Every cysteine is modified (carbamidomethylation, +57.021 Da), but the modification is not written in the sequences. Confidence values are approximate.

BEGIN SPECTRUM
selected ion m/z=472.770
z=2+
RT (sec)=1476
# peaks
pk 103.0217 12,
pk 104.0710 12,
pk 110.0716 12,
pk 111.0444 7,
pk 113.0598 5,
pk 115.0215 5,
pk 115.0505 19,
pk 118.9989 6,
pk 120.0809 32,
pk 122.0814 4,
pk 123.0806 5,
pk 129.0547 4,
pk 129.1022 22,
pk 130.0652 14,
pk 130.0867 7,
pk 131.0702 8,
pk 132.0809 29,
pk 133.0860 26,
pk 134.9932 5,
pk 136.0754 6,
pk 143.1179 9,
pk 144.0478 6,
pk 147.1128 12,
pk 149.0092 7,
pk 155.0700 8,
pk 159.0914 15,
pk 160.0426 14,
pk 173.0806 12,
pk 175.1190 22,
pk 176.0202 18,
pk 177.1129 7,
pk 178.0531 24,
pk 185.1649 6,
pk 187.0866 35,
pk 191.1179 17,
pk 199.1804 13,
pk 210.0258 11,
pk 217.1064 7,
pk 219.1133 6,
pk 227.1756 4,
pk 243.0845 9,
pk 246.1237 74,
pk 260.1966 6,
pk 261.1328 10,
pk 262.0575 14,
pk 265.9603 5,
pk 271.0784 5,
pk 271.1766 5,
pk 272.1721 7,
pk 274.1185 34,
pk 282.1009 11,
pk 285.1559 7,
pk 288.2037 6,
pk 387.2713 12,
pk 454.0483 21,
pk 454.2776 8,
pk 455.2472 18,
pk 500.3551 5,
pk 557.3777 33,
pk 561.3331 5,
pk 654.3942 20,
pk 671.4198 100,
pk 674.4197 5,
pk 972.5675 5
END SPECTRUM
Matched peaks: 671.42: y6 | 246.12: a2 | 274.12: b2 | 557.38: y5 | 175.12: y1 | 654.39: y6-NH3 | 159.09: W immonium | 387.27: y3 | 285.16: int(NGL) | 288.20: y2 | 500.36: y4 | 271.18: y2-NH3
Possible peptides:
* SWNGLVLR: 99%
Theoretical neutral mass: 943.5240 Da; Intensity explained: 36%; Backbone bonds with an ion: 6 of 7; Source protein: Trafficking protein particle complex subunit 10 (Trappc10, Q3TLI0); Protein's organism: Mus musculus; Residues the ladder does not order: S1-W2

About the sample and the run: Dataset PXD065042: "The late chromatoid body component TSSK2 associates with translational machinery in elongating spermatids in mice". The sample comes from Mus musculus. Experimental condition: strain: C57BL/6; material: testis lysate; treatment: anti-TSSK2 immunoprecipitation; extract: co-immunoprecipitation on Protein G beads. Cleavage enzyme: trypsin. Run on Q Exactive HF, fragmented with HCD.